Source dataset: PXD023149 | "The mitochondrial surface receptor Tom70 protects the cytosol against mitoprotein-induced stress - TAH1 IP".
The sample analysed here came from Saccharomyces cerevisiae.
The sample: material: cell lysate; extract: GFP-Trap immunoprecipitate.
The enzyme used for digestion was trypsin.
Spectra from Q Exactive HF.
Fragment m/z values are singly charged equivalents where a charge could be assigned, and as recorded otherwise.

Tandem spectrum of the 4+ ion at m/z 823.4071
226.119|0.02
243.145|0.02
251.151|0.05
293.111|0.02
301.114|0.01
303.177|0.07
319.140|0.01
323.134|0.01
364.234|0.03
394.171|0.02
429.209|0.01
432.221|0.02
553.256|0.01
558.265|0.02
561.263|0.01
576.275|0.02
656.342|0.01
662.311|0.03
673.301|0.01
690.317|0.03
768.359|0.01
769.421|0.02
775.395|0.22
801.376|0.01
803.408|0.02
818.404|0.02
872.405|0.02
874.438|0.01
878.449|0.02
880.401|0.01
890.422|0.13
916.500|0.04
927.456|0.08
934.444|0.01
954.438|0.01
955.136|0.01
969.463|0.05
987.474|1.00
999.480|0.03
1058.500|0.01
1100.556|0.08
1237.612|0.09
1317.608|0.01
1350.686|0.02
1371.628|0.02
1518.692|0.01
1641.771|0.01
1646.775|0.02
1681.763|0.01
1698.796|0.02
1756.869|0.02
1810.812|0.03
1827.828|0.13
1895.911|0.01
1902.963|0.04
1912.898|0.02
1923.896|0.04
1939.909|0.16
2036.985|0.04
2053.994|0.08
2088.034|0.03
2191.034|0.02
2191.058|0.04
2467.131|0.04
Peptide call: ADNKFNKEQQNAFYEILHLPN[Deamidated]LTEEQR, 99%
Calculated mass: 3289.6004 Da | Error: -0.3 ppm | Bond coverage: 20 of 26 | Protein match: Immunoglobulin G-binding protein A (spa, P38507) | Position in protein: 270-296 | Organism: Staphylococcus aureus | Neutral mass: 3289.599 Da | Order not shown by the fragments: A1-N3, K7-Q10, Q26-R27
Fragment matches:
226.119|0.02 (?)
243.145|0.02 (int NK)
251.151|0.05 (int LH)
293.111|0.02 (int YE)
301.114|0.01 (b3)
303.177|0.07 (y2)
319.140|0.01 (?)
323.134|0.01 (?)
364.234|0.03 (int ILH)
394.171|0.02 (?)
429.209|0.01 (b4)
432.221|0.02 (y3)
553.256|0.01 (?)
558.265|0.02 (b5-H2O)
561.263|0.01 (y4)
576.275|0.02 (b5)
656.342|0.01 (?)
662.311|0.03 (y5)
673.301|0.01 (b6-NH3)
690.317|0.03 (b6)
768.359|0.01 (b13^2)
769.421|0.02 (?)
775.395|0.22 (y6)
801.376|0.01 (?)
803.408|0.02 (?)
818.404|0.02 (?)
872.405|0.02 (y7-H2O)
874.438|0.01 (?)
878.449|0.02 (y14^2)
880.401|0.01 (?)
890.422|0.13 (y7)
916.500|0.04 (?)
927.456|0.08 (?)
934.444|0.01 (?)
954.438|0.01 (?)
955.136|0.01 (?)
969.463|0.05 (y8-H2O)
987.474|1.00 (y8)
999.480|0.03 (?)
1058.500|0.01 (b9-NH3)
1100.556|0.08 (y9)
1237.612|0.09 (y10)
1317.608|0.01 (b11)
1350.686|0.02 (y11)
1371.628|0.02 (b12-NH3)
1518.692|0.01 (b13-NH3)
1641.771|0.01 (?)
1646.775|0.02 (?)
1681.763|0.01 (b14-NH3)
1698.796|0.02 (b14)
1756.869|0.02 (?)
1810.812|0.03 (b15-NH3)
1827.828|0.13 (b15)
1895.911|0.01 (?)
1902.963|0.04 (y15)
1912.898|0.02 (?)
1923.896|0.04 (b16-NH3)
1939.909|0.16 (?)
2036.985|0.04 (b17-NH3)
2053.994|0.08 (b17)
2088.034|0.03 (y17)
2191.034|0.02 (?)
2191.058|0.04 (b18)
2467.131|0.04 (?)